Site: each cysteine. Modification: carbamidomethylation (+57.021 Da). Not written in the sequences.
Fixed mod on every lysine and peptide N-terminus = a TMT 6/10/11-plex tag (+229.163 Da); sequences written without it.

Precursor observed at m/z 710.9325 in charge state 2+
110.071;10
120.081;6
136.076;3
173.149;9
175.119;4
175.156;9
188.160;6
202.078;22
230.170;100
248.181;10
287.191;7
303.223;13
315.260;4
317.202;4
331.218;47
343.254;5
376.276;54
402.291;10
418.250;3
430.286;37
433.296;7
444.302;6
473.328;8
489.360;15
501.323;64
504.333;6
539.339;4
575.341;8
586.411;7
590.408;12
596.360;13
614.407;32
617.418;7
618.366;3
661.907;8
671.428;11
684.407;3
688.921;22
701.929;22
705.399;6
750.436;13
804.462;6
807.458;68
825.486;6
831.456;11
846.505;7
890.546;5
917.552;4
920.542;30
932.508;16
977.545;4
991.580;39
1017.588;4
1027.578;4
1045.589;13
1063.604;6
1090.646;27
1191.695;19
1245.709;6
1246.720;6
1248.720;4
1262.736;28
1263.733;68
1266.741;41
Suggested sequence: TVAIGCTIK, probability 99%
Modified residues: only the fixed ones | Theoretical neutral mass: 1419.8525 Da | Intensity explained: 62% | Bonds covered: 8 of 8 | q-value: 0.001 | Residues whose order the peaks leave open: none
Ion assignments: whole tag (230.170); a1 (303.223); b1 (331.218); y1 (376.276); a2 (402.291); b2 (430.286); a3 (473.328); y2 (489.360); b3 (501.323); a4 (586.411); y3 (590.408); b4 (614.407); b5 (671.428); prec-H2O 2+ (701.929); y4 (750.436); y5 (807.458); b6 (831.456); y6 (920.542); b7 (932.508); y7 (991.580); b8-H2O (1027.578); b8 (1045.589); y8 (1090.646)

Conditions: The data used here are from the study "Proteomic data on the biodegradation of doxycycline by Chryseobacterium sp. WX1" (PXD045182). Derived from Chryseobacterium sp. P567. Conditions of this sample: strain: WX1; material: cells; time: 24 h; medium: doxycycline degradation medium. Proteins were cut into peptides with trypsin. Which instrument and fragmentation? Orbitrap Exploris 480 and HCD.